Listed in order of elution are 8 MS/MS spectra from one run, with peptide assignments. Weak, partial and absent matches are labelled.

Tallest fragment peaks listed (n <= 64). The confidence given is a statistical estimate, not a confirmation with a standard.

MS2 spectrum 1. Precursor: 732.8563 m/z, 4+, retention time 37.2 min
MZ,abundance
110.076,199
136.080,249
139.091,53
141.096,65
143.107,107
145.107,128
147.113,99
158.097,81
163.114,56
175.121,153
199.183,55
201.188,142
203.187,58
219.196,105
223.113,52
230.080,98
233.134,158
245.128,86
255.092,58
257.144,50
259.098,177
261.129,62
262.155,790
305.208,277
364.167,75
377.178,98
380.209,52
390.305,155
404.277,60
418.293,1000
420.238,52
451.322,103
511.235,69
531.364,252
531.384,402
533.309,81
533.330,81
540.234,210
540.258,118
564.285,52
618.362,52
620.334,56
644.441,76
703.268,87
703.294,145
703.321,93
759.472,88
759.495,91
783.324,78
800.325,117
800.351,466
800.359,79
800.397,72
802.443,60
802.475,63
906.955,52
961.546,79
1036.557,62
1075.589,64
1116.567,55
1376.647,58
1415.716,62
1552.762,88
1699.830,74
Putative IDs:
- (+304.21)-IIIDSN(+0.98)NNPEHFLTTNPYYDSR (prob. 90%)
- (+304.21)-IIIDSNN(+0.98)NPEHFLTTNPYYDSR (prob. 10%)
Elemental formula: C123[13C]7H194N33[15N]O43
Identified fragments under the best match:
| m/z | ion |
|---|---|
| 175.12 | y1 |
| 245.13 | y2-NH3 |
| 262.16 | y2 |
| 377.18 | y3 |
| 390.31 | a1 |
| 418.29 | b1 |
| 531.38 | b2 |
| 540.23 | y4 |
| 703.29 | y5 |
| 759.50 | b4 |
| 783.32 | y6-NH3 |
| 800.36 | y6 |
| 961.55 | b6 |
| 1075.59 | b7 |
| 1376.65 | y11 |
| 1415.72 | b10 |
| 1552.76 | b11 |
| 1699.83 | b12 |

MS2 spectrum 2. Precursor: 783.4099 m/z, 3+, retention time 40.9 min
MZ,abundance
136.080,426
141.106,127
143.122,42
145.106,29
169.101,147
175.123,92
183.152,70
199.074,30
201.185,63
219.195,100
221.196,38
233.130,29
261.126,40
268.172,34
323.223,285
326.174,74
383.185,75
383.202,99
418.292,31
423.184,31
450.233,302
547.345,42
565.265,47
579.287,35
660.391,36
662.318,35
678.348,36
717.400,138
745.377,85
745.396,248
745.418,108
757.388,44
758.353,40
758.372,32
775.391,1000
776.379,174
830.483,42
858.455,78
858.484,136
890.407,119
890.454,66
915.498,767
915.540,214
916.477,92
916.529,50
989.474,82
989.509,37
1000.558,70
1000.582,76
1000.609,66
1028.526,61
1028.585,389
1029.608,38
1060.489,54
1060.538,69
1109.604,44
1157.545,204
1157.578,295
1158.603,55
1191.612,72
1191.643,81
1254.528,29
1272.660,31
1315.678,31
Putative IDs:
- (+304.21)-Q(-17.03)ISELGIYPAVDPLDSTSR (prob. 70%)
- other (prob. 30%)
Identified fragments:
| m/z | ion |
|---|---|
| 450.23 | y4 |
| 565.27 | y5 |
| 579.29 | y11++ |
| 678.35 | y6 |
| 717.40 | a4 |
| 745.40 | b4 |
| 757.39 | y7-H2O |
| 758.37 | y7-NH3 |
| 775.39 | y7 |
| 830.48 | a5 |
| 858.48 | b5 |
| 890.41 | y8 |
| 915.50 | b6 |
| 989.47 | y9 |
| 1028.59 | b7 |
| 1060.54 | y10 |
| 1157.58 | y11 |
| 1191.64 | b8 |

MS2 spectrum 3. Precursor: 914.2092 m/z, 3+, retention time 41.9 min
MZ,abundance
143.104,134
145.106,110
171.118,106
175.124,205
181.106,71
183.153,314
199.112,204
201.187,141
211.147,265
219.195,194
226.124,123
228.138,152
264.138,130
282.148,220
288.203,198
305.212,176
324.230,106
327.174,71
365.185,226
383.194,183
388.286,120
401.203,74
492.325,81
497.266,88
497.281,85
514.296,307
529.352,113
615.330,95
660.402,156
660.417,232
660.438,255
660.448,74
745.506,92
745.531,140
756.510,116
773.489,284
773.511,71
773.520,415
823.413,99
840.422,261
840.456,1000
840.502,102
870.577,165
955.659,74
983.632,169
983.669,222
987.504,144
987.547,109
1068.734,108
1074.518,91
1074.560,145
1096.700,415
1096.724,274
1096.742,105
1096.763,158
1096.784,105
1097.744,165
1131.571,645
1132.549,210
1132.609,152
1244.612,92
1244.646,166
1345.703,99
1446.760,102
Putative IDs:
- K(+304.21)LNLPILPTTTIGSFPQTPELR (prob. 98%)
Elemental formula: C119[13C]7H210N31[15N]O35
Identified fragments:
| m/z | ion |
|---|---|
| 288.20 | y2 |
| 305.21 | intact tag |
| 324.23 | internal LPI |
| 401.20 | internal PTTT |
| 492.33 | b6++ |
| 497.27 | y4-NH3 |
| 514.30 | y4 |
| 660.44 | b3 |
| 773.52 | b4 |
| 840.46 | y7 |
| 870.58 | b5 |
| 955.66 | a6 |
| 983.67 | b6 |
| 1074.56 | y9 |
| 1096.74 | b7 |
| 1131.57 | y10 |
| 1244.65 | y11 |
| 1345.70 | y12 |
| 1446.76 | y13 |

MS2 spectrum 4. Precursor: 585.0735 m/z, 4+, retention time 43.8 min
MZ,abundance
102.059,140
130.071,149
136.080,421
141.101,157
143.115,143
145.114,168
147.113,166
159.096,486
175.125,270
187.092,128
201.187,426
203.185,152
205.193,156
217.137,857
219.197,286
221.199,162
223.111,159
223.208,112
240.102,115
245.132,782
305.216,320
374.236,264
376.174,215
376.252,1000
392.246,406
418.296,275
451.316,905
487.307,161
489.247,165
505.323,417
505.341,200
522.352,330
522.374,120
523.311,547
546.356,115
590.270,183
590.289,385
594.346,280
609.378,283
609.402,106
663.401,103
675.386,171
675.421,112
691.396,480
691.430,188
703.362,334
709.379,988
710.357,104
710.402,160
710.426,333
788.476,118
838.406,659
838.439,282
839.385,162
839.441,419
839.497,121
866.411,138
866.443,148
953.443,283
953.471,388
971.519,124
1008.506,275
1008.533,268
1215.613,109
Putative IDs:
- (+304.21)-AFADEIGIPFMETSAK(+304.21) as its M+2 isotope (prob. 99%)
Elemental formula: C92[13C]14H167N23[15N]2O31S
Identified fragments:
| m/z | ion |
|---|---|
| 376.25 | b1 |
| 451.32 | y1 |
| 489.25 | internal IPFM |
| 505.32 | y2-NH3 |
| 522.35 | y2 |
| 523.31 | b2 |
| 594.35 | b3 |
| 609.38 | y3 |
| 709.38 | b4 |
| 710.43 | y4 |
| 838.44 | b5 |
| 839.44 | b5 13C |
| 953.47 | y6-NH3 |
| 971.52 | y15-H2O++ |
| 1008.53 | b7 |

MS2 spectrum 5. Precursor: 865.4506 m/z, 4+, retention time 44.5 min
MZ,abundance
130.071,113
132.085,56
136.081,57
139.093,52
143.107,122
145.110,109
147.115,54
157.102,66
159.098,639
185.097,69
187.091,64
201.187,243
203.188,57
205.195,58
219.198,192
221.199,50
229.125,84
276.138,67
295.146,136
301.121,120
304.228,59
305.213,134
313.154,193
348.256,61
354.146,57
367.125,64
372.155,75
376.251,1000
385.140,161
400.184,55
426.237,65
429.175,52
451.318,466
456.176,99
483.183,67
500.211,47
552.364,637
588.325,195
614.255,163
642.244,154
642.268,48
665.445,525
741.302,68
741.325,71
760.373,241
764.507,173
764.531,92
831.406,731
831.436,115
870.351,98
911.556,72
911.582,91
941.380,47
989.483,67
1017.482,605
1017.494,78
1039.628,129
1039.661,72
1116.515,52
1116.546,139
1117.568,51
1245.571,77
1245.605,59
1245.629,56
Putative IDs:
- (+304.21)-APN(+0.98)GDAWVEANGQQYSPSQIGAFVLTK(+304.21) as its M+1 isotope (prob. 90%)
Elemental formula: C141[13C]14H237N39[15N]2O48
Identified fragments:
| m/z | ion |
|---|---|
| 305.21 | intact tag |
| 348.26 | a1 |
| 376.25 | b1 |
| 400.18 | internal SPSQ |
| 451.32 | y1 |
| 552.36 | y2 |
| 588.33 | b3 |
| 642.24 | internal PN(+0.98)GDAW |
| 665.45 | y3 |
| 760.37 | b5 |
| 764.51 | y4 |
| 831.41 | b6 |
| 911.58 | y5 |
| 1017.49 | b7 |
| 1039.66 | y7 |
| 1116.55 | b8 |
| 1245.61 | b9 |

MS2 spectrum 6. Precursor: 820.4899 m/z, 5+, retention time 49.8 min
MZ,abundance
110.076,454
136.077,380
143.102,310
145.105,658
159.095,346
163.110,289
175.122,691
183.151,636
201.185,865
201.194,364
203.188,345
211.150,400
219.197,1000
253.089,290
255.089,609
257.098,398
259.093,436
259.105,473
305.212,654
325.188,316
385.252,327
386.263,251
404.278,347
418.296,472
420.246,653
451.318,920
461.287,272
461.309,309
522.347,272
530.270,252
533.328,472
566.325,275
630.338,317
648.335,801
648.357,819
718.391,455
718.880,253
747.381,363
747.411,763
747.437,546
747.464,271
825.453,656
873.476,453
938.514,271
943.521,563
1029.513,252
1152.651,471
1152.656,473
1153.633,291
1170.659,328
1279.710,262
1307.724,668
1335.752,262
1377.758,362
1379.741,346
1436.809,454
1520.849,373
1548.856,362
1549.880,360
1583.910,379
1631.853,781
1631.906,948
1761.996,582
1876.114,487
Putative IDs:
- (+304.21)-DLDVPVIGGHAGITILPLLSQVK(+304.21)PPSTFTAK(+304.21) as its M+1 isotope (prob. 85%)
- (+304.21)-DLDVPVIGGHAGITILPLLSQ(+0.98)VK(+304.21)PPSTFTAK(+304.21) (prob. 5%)
Elemental formula: C168[13C]21H314N45[15N]3O51
Identified fragments under the best match:
| m/z | ion |
|---|---|
| 305.21 | intact tag |
| 420.25 | b1 |
| 451.32 | y1 |
| 522.35 | y2 |
| 533.33 | b2 |
| 630.34 | b3-H2O |
| 648.36 | b3 |
| 718.39 | b12++ |
| 747.41 | b4 |
| 747.46 | internal SQVK(+304.21) |
| 825.45 | b14++ |
| 1152.66 | y8 |
| 1170.66 | b9 |
| 1307.72 | b10 |
| 1548.86 | b13 |
| 1631.91 | b14-H2O |
| 1876.11 | b16 |

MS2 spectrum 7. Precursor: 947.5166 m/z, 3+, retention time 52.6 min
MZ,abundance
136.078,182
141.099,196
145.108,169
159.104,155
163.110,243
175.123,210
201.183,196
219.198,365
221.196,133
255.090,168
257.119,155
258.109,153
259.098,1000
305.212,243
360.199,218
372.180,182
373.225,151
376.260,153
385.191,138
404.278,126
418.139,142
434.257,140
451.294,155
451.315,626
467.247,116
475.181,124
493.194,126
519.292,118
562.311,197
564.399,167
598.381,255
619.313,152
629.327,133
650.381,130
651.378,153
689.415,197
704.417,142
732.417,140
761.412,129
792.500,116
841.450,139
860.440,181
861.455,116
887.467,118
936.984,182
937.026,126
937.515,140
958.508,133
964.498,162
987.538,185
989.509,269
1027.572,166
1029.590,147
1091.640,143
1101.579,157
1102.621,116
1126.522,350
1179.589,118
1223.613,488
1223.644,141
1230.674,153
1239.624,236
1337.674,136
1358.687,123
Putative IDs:
- (+304.21)-EQGIQEIQQQIGEVNEIFK(+304.21) as its M+2 isotope (prob. 50%)
- (+304.21)-EQGIQEIQQQIGEVN(+0.98)EIFK(+304.21) as its M+1 isotope (prob. 15%)
- (+304.21)-EQGIQEIQQQ(+0.98)IGEVNEIFK(+304.21) as its M+1 isotope (prob. 5%)
- (+304.21)-EQGIQEIQQ(+0.98)QIGEVNEIFK(+304.21) as its M+1 isotope (prob. 5%)
- other (prob. 25%)
Identified fragments under the best match:
| m/z | ion |
|---|---|
| 305.21 | intact tag |
| 434.26 | b1 |
| 451.32 | y1 |
| 562.31 | b2 |
| 598.38 | y2 |
| 704.42 | a4 |
| 732.42 | b4 |
| 937.52 | y5-NH3 |
| 989.51 | b6 |
| 1102.62 | b7 |
| 1230.67 | b8 |

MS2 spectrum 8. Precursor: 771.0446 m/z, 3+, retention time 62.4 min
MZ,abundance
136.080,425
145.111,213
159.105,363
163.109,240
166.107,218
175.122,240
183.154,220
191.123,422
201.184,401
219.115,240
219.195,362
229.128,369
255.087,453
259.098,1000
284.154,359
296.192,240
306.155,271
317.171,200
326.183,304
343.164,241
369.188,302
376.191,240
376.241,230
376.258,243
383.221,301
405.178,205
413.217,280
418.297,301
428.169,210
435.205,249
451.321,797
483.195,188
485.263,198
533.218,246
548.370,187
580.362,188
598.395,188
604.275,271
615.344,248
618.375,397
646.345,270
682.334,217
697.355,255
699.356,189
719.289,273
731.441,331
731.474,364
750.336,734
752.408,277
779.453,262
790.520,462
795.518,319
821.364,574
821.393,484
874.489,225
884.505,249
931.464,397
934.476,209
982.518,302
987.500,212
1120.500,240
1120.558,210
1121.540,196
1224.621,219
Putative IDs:
- AFADAGADVLFIDALASVEEMR (prob. 99%)
Elemental formula: C102H159N25O34S
Identified fragments:
| m/z | ion |
|---|---|
| 175.12 | y1 |
| 191.12 | a2 |
| 219.12 | b2 |
| 306.16 | y2 |
| 343.16 | internal GADV |
| 376.19 | internal FID |
| 405.18 | b4 |
| 435.21 | y3 |
| 604.28 | b7 |
| 682.33 | y12-NH3++ |
| 719.29 | b8 |
| 750.34 | y6 |
| 821.39 | y7 |
| 931.46 | b10 |
| 934.48 | y8 |
| 987.50 | y9-H2O |
| 1120.56 | y21++ |

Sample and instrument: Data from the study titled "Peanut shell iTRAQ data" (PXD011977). Sample from Arachis hypogaea. Experimental condition: run type: fraction series; material: shell; extract: high-pH reversed-phase peptide fraction; itraq channels: mixed treatment conditions. The enzyme used for digestion was trypsin. Instrument of acquisition: TripleTOF 5600.